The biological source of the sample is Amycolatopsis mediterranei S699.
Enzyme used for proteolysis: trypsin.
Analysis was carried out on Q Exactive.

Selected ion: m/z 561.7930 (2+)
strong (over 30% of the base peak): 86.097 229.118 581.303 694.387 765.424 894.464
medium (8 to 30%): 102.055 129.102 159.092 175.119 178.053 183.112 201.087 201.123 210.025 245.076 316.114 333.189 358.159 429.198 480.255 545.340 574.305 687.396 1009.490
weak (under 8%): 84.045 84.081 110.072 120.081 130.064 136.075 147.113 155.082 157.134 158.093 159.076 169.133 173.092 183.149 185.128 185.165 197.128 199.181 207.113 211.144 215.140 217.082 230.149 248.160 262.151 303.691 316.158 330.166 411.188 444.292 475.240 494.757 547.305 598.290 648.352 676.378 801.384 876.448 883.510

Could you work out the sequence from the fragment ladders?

From precursor m/z 561.7930 and charge 2+, the neutral mass comes to 1121.571 Da.

Start at 19.018 (water plus a proton) and follow the y series from the C-terminus:
y1 175.119: +156.101 = R
y2 262.151: +87.032 = S
y3 333.189: +71.038 = A
y4 480.255: +147.066 = F
y5 581.303: +101.048 = T
y6 694.387: +113.084 = L/I
y7 765.424: +71.037 = A
y8 894.464: +129.040 = E
y9 1009.490: +115.026 = D
From the last y ion to the intact peptide (MH+): 113.09 = L/I

b series, read from the N-terminus, starting from a proton (1.007):
b2 229.118: +228.111 = a gap that fits D + L/I, or E + V, or M + P (order open)
b3 358.159: +129.041 = E
b4 429.198: +71.039 = A

So the match is LDEALTFASR, and its mass works out to 1121.572 Da. Telling L from I takes more than these masses.

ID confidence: secure
Fragment annotation: imm. L/I = 86.10 | y5 = 581.30 | b2 = 229.12 | y6 = 694.39 | y7 = 765.42 | y8 = 894.46 | y4 = 480.26 | a2 = 201.12 | y9 = 1009.49 | int. DEA = 316.11 | y1 = 175.12 | b3 = 358.16 | b4 = 429.20 | int. DE = 245.08 | y3 = 333.19 | imm. E = 102.06 | int. EA = 201.09 | imm. F = 120.08 | imm. E-H2O = 84.05 | int. AL-CO = 157.13 | y8-H2O = 876.45 | y2 = 262.15 | y1-NH3 = 158.09 | y6-H2O = 676.38 | int. DE-CO = 217.08 | int. AS = 159.08 | int. AL = 185.13 | int. LT-H2O = 197.13 | int. LT = 215.14 | b4-H2O = 411.19 | int. EA-CO = 173.09 | a3 = 330.17 | y3-NH3 = 316.16